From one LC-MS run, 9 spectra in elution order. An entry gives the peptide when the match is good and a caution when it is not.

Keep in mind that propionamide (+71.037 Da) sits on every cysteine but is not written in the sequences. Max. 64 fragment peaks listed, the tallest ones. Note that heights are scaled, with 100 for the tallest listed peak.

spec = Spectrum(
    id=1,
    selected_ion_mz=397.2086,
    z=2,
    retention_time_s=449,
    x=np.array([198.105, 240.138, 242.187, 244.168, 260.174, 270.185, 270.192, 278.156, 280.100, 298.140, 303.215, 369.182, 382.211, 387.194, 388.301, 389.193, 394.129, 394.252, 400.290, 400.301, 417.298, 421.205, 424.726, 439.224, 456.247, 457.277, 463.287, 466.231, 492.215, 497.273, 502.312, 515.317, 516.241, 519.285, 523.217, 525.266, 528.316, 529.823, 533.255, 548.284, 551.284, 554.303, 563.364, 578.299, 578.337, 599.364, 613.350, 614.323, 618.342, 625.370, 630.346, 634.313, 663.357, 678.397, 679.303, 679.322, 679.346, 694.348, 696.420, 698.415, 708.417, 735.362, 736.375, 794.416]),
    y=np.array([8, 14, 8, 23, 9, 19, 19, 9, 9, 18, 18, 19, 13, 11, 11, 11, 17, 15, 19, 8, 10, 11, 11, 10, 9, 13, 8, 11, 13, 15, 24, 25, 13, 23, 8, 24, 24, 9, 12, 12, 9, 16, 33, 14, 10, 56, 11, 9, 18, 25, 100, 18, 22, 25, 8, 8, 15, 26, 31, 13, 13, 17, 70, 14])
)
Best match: none found
Neutral mass: 792.403 Da

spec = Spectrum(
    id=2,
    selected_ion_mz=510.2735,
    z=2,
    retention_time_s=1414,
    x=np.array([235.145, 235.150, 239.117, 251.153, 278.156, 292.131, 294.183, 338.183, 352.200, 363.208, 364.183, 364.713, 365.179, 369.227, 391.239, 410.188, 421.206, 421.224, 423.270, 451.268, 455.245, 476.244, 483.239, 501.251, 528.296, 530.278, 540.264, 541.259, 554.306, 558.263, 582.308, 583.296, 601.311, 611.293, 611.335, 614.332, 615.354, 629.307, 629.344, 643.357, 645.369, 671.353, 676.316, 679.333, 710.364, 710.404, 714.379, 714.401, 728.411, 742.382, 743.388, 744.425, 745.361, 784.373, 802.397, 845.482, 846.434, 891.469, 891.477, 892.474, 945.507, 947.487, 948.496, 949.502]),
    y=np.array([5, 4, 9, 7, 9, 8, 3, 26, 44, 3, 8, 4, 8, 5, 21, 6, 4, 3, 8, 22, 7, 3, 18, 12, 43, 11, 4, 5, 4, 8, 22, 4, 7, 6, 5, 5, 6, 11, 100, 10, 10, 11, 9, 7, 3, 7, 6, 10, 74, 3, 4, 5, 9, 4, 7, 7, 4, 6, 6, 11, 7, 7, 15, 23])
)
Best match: not identified
Neutral mass: 1018.532 Da

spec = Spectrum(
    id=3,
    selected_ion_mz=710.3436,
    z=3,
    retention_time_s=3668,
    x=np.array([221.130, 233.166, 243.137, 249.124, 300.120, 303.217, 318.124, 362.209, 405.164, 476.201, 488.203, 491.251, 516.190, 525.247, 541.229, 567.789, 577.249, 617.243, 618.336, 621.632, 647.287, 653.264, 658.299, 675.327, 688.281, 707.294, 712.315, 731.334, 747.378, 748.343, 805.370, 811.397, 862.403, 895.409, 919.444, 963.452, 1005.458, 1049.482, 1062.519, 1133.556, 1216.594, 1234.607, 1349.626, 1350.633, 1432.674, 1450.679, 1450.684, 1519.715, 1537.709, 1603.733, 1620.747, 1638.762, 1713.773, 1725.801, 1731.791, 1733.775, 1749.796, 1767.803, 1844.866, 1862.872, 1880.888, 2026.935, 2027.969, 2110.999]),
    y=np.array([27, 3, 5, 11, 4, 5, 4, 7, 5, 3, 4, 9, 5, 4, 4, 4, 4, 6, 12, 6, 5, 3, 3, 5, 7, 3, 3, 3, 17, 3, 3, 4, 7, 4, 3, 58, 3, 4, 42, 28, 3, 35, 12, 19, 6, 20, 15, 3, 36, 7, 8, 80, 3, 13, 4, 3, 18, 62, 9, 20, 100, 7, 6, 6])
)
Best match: no reliable match
Neutral mass: 2128.009 Da

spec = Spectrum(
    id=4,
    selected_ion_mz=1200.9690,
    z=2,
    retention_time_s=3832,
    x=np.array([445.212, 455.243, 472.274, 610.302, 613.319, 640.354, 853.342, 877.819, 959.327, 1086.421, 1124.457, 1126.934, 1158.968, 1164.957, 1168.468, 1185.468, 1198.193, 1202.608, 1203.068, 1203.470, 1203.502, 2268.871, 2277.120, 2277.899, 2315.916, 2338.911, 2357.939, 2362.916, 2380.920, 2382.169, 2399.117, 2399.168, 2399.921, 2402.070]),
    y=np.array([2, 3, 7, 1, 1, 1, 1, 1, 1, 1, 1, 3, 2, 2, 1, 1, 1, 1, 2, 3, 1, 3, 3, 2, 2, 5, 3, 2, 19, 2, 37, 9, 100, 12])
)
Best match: unidentified
Neutral mass: 2399.923 Da

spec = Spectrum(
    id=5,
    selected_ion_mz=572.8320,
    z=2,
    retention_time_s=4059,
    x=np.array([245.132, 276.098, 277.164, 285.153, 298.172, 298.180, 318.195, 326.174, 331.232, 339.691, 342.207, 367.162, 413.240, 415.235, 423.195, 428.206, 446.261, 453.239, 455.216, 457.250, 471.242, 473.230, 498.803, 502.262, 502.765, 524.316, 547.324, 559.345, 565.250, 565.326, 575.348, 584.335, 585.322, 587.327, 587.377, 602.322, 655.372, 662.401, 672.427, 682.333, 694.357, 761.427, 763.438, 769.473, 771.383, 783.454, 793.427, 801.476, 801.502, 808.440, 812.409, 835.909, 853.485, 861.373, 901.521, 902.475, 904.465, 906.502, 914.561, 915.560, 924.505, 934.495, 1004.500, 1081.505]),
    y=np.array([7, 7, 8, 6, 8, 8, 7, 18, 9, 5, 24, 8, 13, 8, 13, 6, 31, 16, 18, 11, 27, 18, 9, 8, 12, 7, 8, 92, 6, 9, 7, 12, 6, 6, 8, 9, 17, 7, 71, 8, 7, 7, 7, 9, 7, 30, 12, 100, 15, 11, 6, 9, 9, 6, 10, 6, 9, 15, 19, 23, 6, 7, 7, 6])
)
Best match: ETIEIIDLAK 0.98
Precursor mass error: +9.4 ppm
Backbone bonds with an ion: 6 of 9
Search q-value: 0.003
Protein: Kinesin-like protein KIF21A (KIF21A, Q7Z4S6)
Neutral mass: 1143.649 Da
Order not shown by the fragments: E1-T2, L8-K10
Identified fragments:
mz,ion
801.476,y7
559.345,y5
672.427,y6
446.261,y4
783.454,y7-H2O
471.242,int EIID
914.561,y8
473.230,b4
326.174,b3-H2O
455.216,b4-H2O
413.240,int IDLA
331.232,y3

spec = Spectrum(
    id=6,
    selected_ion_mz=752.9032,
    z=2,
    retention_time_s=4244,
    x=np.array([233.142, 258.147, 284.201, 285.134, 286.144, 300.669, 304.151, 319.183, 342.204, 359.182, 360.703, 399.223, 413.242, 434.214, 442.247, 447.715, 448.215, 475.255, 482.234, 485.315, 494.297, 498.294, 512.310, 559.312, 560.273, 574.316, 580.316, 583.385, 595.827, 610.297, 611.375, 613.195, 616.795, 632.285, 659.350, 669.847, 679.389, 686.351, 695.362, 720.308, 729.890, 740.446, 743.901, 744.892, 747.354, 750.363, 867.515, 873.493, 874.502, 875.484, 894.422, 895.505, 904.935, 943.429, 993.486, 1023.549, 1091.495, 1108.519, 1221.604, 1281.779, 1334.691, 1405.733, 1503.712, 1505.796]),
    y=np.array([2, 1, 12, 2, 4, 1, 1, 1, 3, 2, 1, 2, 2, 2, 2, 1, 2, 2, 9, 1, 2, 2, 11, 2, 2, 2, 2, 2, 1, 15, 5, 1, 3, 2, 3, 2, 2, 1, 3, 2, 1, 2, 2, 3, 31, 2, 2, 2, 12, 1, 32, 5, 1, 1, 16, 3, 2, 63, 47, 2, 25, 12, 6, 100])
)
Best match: unidentified
Neutral mass: 1503.792 Da

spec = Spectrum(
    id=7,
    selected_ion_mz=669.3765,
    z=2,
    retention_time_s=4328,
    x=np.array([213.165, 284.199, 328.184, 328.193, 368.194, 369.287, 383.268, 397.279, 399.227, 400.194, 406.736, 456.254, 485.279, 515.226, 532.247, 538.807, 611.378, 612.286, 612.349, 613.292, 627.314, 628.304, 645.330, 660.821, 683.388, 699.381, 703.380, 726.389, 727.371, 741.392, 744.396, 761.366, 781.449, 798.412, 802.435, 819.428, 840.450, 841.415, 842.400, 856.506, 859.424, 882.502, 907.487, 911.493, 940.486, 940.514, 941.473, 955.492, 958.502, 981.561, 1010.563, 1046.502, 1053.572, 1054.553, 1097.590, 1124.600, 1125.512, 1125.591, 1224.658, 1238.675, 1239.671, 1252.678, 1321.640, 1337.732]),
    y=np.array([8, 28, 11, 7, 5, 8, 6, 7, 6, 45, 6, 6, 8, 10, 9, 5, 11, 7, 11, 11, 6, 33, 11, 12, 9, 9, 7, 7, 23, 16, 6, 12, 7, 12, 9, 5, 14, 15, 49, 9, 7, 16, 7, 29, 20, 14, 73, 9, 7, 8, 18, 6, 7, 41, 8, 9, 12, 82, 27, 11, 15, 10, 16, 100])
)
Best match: LDLRNNQISHK 0.35
Neutral mass: 1336.738 Da
Identified fragments:
mz,ion
1337.732,prec
1054.553,b9
1224.658,y10
612.349,b5
726.389,b6

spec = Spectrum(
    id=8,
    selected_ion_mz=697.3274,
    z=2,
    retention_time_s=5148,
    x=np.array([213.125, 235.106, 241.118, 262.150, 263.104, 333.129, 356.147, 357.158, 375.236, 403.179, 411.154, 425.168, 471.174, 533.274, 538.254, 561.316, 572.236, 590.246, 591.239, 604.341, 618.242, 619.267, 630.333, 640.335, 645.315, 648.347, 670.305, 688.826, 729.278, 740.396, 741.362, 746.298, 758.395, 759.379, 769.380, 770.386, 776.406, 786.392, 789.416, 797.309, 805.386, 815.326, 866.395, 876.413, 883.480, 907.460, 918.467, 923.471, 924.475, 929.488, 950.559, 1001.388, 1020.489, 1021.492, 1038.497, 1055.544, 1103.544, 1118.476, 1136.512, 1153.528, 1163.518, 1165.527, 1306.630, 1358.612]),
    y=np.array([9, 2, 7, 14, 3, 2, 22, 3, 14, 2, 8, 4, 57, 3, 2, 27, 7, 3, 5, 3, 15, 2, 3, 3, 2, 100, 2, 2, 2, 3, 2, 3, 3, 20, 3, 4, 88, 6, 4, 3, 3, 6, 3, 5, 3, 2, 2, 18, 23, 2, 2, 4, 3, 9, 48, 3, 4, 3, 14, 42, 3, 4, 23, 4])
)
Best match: no confident match
Neutral mass: 1392.640 Da

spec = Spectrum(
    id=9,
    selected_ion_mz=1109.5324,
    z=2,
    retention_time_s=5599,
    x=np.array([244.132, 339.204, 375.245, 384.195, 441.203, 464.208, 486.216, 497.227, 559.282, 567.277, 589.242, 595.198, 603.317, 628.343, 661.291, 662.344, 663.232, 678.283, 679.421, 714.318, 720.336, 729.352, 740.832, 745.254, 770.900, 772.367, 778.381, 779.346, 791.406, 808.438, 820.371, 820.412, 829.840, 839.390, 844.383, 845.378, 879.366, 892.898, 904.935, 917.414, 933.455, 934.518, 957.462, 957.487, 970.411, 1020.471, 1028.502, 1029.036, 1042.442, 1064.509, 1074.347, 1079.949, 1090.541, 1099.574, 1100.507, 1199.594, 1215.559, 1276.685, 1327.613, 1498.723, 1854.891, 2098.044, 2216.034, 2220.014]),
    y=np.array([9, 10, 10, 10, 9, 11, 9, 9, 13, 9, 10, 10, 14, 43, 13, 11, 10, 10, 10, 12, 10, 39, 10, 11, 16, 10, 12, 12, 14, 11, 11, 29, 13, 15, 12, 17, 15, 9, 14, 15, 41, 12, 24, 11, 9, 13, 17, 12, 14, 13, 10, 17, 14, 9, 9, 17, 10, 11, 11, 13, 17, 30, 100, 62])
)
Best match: AYADEVAVAEELLDPEEAQR 0.80
Neutral mass: 2217.050 Da
Identified fragments:
mz,ion
729.352,y6
957.462,y8
1199.594,y10
1498.723,y13
844.383,y7
1100.507,prec-H2O++

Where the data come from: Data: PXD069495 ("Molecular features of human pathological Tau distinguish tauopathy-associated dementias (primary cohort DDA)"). Origin (species): Homo sapiens. The sample: material: cerebral cortex; clinical group: chronic traumatic encephalopathy; extract: sarkosyl-insoluble fraction. Digestion enzyme: trypsin. Recorded on timsTOF Pro.